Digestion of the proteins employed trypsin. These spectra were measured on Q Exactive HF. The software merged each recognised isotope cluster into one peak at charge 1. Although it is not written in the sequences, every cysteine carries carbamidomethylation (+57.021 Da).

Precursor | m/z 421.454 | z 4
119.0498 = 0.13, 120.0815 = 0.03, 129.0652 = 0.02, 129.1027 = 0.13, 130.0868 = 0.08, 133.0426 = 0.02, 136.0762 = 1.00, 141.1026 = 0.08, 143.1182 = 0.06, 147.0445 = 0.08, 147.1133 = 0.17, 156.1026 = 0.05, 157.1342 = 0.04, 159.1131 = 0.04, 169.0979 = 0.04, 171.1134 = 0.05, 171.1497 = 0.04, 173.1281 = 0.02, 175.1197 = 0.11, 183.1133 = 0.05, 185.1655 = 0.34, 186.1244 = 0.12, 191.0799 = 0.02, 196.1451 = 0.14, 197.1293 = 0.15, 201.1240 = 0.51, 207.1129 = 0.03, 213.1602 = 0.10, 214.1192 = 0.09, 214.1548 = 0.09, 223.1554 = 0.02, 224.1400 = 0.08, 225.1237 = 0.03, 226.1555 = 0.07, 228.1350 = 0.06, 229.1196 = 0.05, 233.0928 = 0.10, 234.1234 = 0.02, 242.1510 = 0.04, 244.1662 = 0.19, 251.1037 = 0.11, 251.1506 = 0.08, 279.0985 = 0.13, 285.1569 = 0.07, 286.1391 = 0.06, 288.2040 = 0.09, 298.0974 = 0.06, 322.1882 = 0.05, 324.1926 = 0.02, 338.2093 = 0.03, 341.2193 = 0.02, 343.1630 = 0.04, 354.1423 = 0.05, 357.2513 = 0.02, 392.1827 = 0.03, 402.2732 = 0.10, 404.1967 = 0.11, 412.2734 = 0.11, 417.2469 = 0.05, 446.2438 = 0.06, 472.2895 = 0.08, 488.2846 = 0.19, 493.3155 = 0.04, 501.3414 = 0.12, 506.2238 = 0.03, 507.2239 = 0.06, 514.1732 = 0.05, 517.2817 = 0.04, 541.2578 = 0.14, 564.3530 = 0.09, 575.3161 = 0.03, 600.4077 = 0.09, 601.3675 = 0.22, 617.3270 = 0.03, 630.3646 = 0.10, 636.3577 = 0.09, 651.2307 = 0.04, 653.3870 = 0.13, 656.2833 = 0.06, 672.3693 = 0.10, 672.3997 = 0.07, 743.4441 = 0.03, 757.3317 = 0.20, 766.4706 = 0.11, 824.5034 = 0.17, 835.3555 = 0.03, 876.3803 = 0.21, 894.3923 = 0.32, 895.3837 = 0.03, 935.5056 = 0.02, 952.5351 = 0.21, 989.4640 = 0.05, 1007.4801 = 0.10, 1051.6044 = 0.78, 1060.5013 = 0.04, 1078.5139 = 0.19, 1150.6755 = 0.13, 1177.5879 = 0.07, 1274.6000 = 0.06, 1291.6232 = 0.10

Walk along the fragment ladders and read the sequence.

Neutral mass 1681.787 Da (precursor m/z 421.454, 4+).

y ladder as read from the C-terminus, with water plus a proton (19.018) as the base:
y1 147.1133: +128.0955 = K
y2 244.1662: +97.0529 = P
y3 404.1967: +160.0305 = C(+57.02)
y4 541.2578: +137.0611 = H
y5 656.2833: +115.0255 = D
y6 757.3317: +101.0484 = T
y7 894.3923: +137.0606 = H
y8 1007.4801: +113.0878 = L/I
y9 1078.5139: +71.0338 = A
y10 1177.5879: +99.0740 = V
y11 1291.6232: +114.0353 = N
MH+ exceeds the last y ion by 391.17, corresponding to a gap (residues unknown)

The b-ion series, read from the N-terminus, with a start of 1.007 (one proton):
b2 279.0985: +278.0912 = perhaps D + Y, or F + M, or M + M(+15.99) (order unknown)
b3 392.1827: +113.0842 = L/I
b4 506.2238: +114.0411 = N

Combined: [278.0912 Da]LNVALHTDHCPK. These steps give only the mass of each gap. Each L may be isoleucine.

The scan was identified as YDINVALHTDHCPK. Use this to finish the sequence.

YD accounts for the 278.0912 gap (calc. 278.090).
The whole peptide comes to 1681.788 Da, against 1681.787 measured.

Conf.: firm
Identified fragments: y1-H2O+ = 129.1027 | y1-NH3+ = 130.0868 | imm(C(cam)) = 133.0426 | imm(Y) = 136.0762 | y1+ = 147.1133 | y2-H2O+ = 226.1555 | y2+ = 244.1662 | a2+ = 251.1037 | b2+ = 279.0985 | int NVA = 285.1569 | int ALH = 322.1882 | int DIN = 343.1630 | int HTD = 354.1423 | b3+ = 392.1827 | y3+ = 404.1967 | b4+ = 506.2238 | int TDHC = 514.1732 | y4+ = 541.2578 | y5+ = 656.2833 | y6+ = 757.3317 | y7-H2O+ = 876.3803 | y7+ = 894.3923 | y8-H2O+ = 989.4640 | y8+ = 1007.4801 | y9-H2O+ = 1060.5013 | y9+ = 1078.5139 | y10+ = 1177.5879 | y11-NH3+ = 1274.6000 | y11+ = 1291.6232